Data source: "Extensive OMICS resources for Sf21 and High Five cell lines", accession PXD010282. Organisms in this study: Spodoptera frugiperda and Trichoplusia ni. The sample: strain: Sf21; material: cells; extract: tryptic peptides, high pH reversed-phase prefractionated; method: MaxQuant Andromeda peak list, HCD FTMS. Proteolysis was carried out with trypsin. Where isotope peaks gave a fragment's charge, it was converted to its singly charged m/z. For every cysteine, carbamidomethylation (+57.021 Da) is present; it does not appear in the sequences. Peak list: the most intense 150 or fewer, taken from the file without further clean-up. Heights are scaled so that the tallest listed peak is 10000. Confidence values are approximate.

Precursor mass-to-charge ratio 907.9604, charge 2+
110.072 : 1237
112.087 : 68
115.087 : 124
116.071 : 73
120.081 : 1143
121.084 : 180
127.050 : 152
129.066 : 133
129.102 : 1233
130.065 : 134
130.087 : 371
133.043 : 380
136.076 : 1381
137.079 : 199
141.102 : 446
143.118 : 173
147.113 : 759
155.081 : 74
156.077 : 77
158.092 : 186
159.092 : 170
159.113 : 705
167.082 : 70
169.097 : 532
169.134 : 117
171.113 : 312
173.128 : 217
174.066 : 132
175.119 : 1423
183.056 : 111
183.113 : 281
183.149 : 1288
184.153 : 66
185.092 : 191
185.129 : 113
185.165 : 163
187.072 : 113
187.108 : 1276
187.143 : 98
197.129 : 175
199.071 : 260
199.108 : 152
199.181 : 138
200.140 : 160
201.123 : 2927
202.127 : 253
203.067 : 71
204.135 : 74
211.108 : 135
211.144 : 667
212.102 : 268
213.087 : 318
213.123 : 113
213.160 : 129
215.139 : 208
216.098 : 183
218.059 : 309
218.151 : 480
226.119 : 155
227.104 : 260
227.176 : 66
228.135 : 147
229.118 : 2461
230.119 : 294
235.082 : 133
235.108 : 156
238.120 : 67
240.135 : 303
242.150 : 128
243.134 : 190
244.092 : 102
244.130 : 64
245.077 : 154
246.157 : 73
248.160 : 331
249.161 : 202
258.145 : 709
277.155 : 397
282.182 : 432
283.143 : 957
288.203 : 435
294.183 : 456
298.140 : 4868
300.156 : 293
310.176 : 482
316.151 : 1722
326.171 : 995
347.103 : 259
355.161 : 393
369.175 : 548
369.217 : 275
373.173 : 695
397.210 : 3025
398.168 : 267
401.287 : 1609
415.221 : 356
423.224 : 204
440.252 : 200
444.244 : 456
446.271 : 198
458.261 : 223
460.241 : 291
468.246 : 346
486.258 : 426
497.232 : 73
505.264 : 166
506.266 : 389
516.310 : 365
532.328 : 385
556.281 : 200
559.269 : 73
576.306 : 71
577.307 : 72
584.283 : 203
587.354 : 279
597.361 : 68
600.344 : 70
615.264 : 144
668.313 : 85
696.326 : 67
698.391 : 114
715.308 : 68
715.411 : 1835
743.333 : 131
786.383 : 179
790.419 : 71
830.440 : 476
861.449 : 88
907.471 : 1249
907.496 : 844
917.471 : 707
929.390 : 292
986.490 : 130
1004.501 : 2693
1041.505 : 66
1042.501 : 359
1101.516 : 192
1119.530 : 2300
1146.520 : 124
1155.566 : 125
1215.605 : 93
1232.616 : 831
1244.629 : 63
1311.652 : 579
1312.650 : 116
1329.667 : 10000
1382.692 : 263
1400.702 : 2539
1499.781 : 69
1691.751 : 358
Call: DISVAPLDSSDQADIIR (confidence 99%)
Molecular formula: C76H127N21O30; Share of listed intensity explained: 67%; Bond coverage: 15 of 16; Residues the ladder does not order: D1-I2
Fragment annotation:
immonium R-NH3: 112.087
internal-AP-CO: 141.102
internal-VA-CO: 143.118
y1-NH3: 158.092
internal-SV-CO: 159.113
internal-AP: 169.097
internal-VA: 171.113
y1: 175.119
internal-PL-CO: 183.149
internal-PL-CO isotope: 184.153
internal-AD: 187.072
internal-SV: 187.108
internal-II-CO: 199.181
a2: 201.123
a2 isotope: 202.127
internal-DS: 203.067
b2-H2O: 211.108
internal-PL: 211.144
internal-DQ-CO: 216.098
internal-II: 227.176
b2: 229.118
b2 isotope: 230.119
internal-SVA-H2O: 240.135
internal-DQ: 244.092
internal-SVA: 258.145
internal-APL: 282.182
y2: 288.203
b3-H2O: 298.140
internal-ADI: 300.156
b3: 316.151
internal-PLD: 326.171
b4-H2O: 397.210
y3: 401.287
b4: 415.221
a5: 458.261
b5-H2O: 468.246
b5: 486.258
y4: 516.310
y5: 587.354
internal-PLDSSD: 615.264
y6-NH3: 698.391
y6: 715.411
y7: 830.440
y8: 917.471
y9-H2O: 986.490
y9: 1004.501
y10-H2O: 1101.516
y10: 1119.530
y11: 1232.616
y12-H2O: 1311.652
y12-H2O isotope: 1312.650
y12: 1329.667
y13-H2O: 1382.692
y13: 1400.702
y14: 1499.781